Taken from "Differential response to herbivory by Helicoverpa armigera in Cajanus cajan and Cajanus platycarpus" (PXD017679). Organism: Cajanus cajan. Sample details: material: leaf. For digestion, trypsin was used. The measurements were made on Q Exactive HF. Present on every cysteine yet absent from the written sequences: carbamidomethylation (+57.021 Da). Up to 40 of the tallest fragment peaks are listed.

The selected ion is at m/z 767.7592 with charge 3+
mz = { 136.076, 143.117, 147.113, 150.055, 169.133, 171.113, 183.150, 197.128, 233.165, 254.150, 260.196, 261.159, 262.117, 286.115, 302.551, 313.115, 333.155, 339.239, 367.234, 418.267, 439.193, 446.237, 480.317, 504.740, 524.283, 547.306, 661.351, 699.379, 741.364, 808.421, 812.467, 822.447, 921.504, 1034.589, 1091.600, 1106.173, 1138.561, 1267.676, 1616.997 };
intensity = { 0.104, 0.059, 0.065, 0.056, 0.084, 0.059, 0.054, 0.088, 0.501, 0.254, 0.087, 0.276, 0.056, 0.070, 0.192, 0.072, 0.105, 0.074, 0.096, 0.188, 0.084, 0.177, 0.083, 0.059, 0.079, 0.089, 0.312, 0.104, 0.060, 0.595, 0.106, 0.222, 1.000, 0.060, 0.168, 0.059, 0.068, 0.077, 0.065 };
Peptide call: IFGQPVGIIGNNGILFNESALK
Reliability: 99%
PTMs: none
Precursor mass error: +1.3 ppm
Protein match: methylcrotonoyl-CoA carboxylase (KK1_043445, A0A151QZ09)
Protein positions: 355-376
Order not shown by the fragments: I1-F2, G3-Q4, P5-G7, I9-N12, S19-A20
Fragment matches: 147.113 [y1] | 260.196 [y2] | 418.267 [y4] | 547.306 [y5] | 661.351 [y6] | 808.421 [y7] | 921.504 [y8] | 1034.589 [y9] | 1091.600 [y10] | 261.159 [b2] | 446.237 [b4] | 699.379 [b7] | 812.467 [b8] | 1267.676 [b13] | 233.165 [a2] | 143.117 [internal GI-CO] | 169.133 [internal PV-CO] | 171.113 [internal GI] | 197.128 [internal PV] | 254.150 [internal PVG] | 262.117 [internal FN] | 286.115 [internal GNN] | 333.155 [internal FGQ] | 367.234 [internal PVGI] | 480.317 [internal PVGII]